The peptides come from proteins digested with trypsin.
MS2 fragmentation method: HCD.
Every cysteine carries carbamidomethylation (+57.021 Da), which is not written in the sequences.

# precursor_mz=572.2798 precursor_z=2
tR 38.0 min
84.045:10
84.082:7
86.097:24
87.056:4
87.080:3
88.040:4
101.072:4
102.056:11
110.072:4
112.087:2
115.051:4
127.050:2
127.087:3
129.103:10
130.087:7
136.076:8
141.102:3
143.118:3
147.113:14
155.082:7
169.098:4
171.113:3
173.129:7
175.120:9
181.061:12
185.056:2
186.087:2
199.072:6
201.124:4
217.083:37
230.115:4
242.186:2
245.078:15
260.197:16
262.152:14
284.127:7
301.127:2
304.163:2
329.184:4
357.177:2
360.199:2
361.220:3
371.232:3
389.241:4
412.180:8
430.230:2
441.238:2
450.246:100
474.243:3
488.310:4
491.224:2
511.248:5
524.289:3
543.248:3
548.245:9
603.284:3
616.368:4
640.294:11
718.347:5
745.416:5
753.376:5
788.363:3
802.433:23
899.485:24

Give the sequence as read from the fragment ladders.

Neutral mass 1142.545 Da (precursor m/z 572.2798, 2+).

The y series is read from the C-terminus and starts from water plus a proton (19.018):
y1 147.113: +128.095 = K
y2 260.197: +113.084 = L/I
y3 389.241: +129.044 = E
y4 488.310: +99.069 = V
y5 616.368: +128.058 = Q
y6 745.416: +129.048 = E
y7 802.433: +57.017 = G
y8 899.485: +97.052 = P
Last y ion to MH+: 244.07 = tentatively D + E, order unknown

Partial sequence: <gap 244.07>PGEQVELK. Each L may be isoleucine.

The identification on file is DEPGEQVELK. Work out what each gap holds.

DE accounts for the 244.07 gap (calc. 244.070).
Its calculated mass is 1142.546 Da, and the precursor gives 1142.545.

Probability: 0.99
Peak labels: 147.113: y1 | 260.197: y2 | 389.241: y3 | 488.310: y4 | 616.368: y5 | 745.416: y6 | 802.433: y7 | 899.485: y8 | 450.246: y8(2+) | 245.078: b2 | 129.103: y1-H2O | 130.087: y1-NH3 | 242.186: y2-H2O | 371.232: y3-H2O | 441.238: y8-H2O(2+) | 88.040: a1 | 217.083: a2 | 127.087: int(PG-CO) | 155.082: int(PG) | 284.127: int(EPG) | 357.177: int(EQV) | 640.294: int(PGEQVE) | 84.045: immonium E-H2O | 84.082: immonium K-NH3 | 86.097: immonium L/I | 101.072: immonium Q | 102.056: immonium E